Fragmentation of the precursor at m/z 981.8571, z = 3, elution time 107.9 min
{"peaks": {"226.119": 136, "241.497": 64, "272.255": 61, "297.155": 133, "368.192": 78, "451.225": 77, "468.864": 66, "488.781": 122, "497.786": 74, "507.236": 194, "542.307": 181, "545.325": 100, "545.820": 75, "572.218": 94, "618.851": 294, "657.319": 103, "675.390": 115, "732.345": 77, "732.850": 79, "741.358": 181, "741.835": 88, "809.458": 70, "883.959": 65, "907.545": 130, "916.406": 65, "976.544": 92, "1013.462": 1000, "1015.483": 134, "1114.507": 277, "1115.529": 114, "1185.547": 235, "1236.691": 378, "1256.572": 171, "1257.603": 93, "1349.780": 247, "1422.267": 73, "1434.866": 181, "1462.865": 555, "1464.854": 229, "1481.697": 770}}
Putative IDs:
- ILRGPGDVVSIEILPGAAATPSGDDAQAPR (prob. 90%)
Mods: none
Monoisotopic mass: 2942.5461 Da
Precursor error: +1.1 ppm
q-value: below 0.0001
Protein's organism: Mus musculus
Neutral mass: 2942.549 Da
Peak assignments:
m/z 226.119: PGA internal
m/z 297.155: QAP internal
m/z 368.192: AQAP internal
m/z 488.781: b10-18(2+)
m/z 497.786: b10(2+)
m/z 507.236: y10(2+)
m/z 542.307: y5
m/z 545.325: b11-18(2+)
m/z 545.820: b11-17(2+)
m/z 618.851: b12(2+)
m/z 657.319: y6
m/z 675.390: b13(2+)
m/z 732.345: y16-18(2+)
m/z 732.850: y16-17(2+)
m/z 741.358: y16(2+)
m/z 907.545: b9
m/z 916.406: y9
m/z 976.544: b10-18
m/z 1013.462: y10
m/z 1114.507: y11
m/z 1185.547: y12
m/z 1236.691: b12
m/z 1256.572: y13
m/z 1349.780: b13
m/z 1434.866: a14
m/z 1462.865: b14
m/z 1481.697: y16

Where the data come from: Source species: Mus musculus. Proteins were cut into peptides with trypsin. Recorded with HCD fragmentation (instrument: Orbitrap Exploris 480).